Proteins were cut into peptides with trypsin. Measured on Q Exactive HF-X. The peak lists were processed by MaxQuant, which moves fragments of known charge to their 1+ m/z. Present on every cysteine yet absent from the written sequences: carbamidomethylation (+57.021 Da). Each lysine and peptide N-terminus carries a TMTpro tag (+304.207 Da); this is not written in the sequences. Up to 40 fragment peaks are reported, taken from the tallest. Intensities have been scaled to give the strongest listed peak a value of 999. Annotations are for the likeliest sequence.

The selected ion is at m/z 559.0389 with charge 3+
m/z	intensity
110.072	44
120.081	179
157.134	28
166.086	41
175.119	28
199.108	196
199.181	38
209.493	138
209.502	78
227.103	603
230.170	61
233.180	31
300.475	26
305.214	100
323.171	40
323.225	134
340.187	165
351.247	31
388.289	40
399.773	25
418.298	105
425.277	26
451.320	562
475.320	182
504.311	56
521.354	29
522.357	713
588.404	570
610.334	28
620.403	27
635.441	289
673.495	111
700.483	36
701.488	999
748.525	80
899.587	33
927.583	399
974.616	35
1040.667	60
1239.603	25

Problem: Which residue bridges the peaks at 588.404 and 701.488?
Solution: Peak-to-peak difference 113.084; matches leucine or isoleucine (L/I), residue mass 113.084.

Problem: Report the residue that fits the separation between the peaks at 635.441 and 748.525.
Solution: The step is 113.084; leucine or isoleucine (L/I) has residue mass 113.084 and matches it.

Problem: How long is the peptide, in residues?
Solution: Its length is 10 residues.

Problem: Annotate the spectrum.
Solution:
451.320 y1
522.357 y2
635.441 y3
748.525 y4
974.616 y6
418.298 b1
475.320 b2
588.404 b3
701.488 b4
927.583 b6
1040.667 b7
620.403 y9-H2O²⁺
673.495 a4
899.587 a6
199.108 internal PE-CO
227.103 internal PE
340.187 internal LPE
305.214 whole tag

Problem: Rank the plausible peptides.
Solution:
1. LGLLPELLAK	very high